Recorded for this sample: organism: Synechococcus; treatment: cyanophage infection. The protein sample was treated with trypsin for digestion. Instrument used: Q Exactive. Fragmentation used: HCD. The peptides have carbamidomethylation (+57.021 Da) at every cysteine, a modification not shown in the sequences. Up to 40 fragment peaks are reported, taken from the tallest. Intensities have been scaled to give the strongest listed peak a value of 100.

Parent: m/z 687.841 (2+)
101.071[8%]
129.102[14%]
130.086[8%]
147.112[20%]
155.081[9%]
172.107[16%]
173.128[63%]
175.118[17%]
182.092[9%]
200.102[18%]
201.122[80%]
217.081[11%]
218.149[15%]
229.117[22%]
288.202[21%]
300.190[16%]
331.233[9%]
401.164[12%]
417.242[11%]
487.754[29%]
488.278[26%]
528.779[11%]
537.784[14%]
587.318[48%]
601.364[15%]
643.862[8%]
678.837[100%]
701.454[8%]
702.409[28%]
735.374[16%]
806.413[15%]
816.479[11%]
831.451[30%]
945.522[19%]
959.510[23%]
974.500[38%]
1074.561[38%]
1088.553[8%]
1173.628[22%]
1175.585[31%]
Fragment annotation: 175.118 y1, 288.202 y2, 417.242 y3, 488.278 y4, 601.364 y5, 702.409 y6, 831.451 y7, 959.510 y8, 1088.553 y9, 1175.585 y10, 200.102 b2, 182.092 b2-H2O, 101.071 a1, 172.107 a2, 678.837 prec-H2O^2
Top hit: QASEQETLAELR
Probability correct: 90%
Could also be: -
Mods: none
Chemical formula: C56H95N17O23
Intensity explained: 39%
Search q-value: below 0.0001
Measured neutral mass: 1373.667 Da
Order not fixed by the main ion series: Q1-A2
Likely co-fragmented peptide: SLVEEDKLELAK (2+, m/z 687.38): 147.112 y1, 201.122 b2, 218.149 y2, 300.190 b3, 331.233 y3, 701.454 y6, 816.479 y7, 945.522 y8, 1074.561 y9, 1173.628 y10